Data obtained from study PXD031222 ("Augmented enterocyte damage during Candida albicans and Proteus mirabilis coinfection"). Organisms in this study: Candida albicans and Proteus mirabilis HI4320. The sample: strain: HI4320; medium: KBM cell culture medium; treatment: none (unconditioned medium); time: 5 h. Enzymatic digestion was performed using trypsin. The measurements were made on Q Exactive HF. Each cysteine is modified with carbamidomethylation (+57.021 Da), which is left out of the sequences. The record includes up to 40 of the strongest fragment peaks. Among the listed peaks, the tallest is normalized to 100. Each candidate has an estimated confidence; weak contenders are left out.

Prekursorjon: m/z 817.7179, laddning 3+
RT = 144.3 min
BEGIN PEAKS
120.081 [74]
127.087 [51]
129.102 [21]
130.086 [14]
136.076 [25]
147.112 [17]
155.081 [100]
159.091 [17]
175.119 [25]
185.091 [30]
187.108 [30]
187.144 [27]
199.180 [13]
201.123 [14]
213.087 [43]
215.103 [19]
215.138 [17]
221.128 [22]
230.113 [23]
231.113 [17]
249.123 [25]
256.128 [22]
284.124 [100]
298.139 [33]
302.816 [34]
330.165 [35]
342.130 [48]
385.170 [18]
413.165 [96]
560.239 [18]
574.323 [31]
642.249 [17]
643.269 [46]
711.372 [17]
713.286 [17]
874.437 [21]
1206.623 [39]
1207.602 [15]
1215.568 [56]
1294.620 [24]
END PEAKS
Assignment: (+26)-AGEEFTIDVTFPEDYHAENLK
Reliability: toss-up
Observed mass: 2450.132 Da
What each peak is:
120.081: immonium F
127.087: a2
129.102: y1-H2O
130.086: y1-NH3
136.076: immonium Y
147.112: y1
155.081: b2
187.108: int. DV-CO
187.144: int. TI-CO
201.123: int. VT
215.103: int. DV
215.138: int. TI
221.128: int. FT-CO
231.113: int. FT-H2O
249.123: int. FT
256.128: a3
284.124: b3
330.165: int. TID
342.130: int. PED
385.170: a4
413.165: b4
560.239: b5
574.323: y5
642.249: int. PEDYH
643.269: b6-H2O
711.372: y6
713.286: int. PEDYHA
874.437: y7
1215.568: y10